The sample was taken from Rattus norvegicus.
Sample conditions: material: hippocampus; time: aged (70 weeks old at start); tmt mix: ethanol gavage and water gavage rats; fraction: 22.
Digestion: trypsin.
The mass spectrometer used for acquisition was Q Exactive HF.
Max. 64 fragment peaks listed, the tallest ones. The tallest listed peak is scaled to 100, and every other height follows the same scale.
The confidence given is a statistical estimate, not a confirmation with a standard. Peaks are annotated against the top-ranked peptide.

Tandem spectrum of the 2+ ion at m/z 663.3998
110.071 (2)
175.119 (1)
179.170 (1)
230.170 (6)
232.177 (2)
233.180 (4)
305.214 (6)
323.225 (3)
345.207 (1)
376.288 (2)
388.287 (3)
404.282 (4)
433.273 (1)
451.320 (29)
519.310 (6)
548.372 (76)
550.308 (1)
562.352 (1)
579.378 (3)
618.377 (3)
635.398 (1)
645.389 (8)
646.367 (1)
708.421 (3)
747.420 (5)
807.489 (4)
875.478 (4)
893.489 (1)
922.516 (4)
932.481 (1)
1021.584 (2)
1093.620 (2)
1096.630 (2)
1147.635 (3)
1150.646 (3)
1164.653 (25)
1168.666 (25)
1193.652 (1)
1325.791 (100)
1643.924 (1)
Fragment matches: 451.32 [y_1 +K[TMTpro]], 548.37 [y_2 +P], 635.40 [y_3 +S], 562.35 [b_3 +[TMTpro]-IGS], 875.48 [b_6 +ESP], 618.38 [y_3-NH3], 747.42 [y_4-NH3], 1325.79 [precursor], 305.21 [intact tag]
Match: [TMTpro]-IGSESPK[TMTpro]
Reliability: 30%
Other possibilities: [TMTpro]-LGSESPK[TMTpro] [30%]
The I/L forms fit the peaks equally well.
Measured neutral mass: 1324.785 Da